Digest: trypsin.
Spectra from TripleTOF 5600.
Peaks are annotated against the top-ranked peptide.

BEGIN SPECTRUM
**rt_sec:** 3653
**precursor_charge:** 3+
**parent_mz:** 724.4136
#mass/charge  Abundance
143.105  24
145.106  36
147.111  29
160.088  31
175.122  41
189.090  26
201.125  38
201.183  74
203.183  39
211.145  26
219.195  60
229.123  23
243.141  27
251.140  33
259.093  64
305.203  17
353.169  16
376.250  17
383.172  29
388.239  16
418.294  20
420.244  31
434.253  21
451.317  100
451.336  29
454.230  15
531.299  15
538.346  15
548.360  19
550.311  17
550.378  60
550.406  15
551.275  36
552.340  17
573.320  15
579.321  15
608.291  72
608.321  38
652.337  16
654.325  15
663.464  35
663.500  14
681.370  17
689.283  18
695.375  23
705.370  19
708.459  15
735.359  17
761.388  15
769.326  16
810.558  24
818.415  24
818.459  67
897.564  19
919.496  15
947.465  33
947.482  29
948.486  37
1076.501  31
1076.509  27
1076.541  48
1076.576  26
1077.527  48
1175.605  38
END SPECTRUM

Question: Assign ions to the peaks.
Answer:
m/z 451.317: y1
m/z 550.378: y2
m/z 663.464: y3
m/z 897.564: y5
m/z 548.360: y7²⁺
m/z 420.244: b1
m/z 551.275: b2
m/z 608.291: b3
m/z 947.482: b6
m/z 1076.509: b7
m/z 1175.605: b8

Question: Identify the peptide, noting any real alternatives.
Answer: (itraq8)-DMGPLEEVVSFLVK(itraq8) [confident, 99%]

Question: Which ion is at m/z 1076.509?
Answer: You are looking at b7 at m/z 1076.509, which corresponds to the first 7 residues (DMGPLEE), charge 1+.

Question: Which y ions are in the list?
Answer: y1, y2, y3, y5 and y7.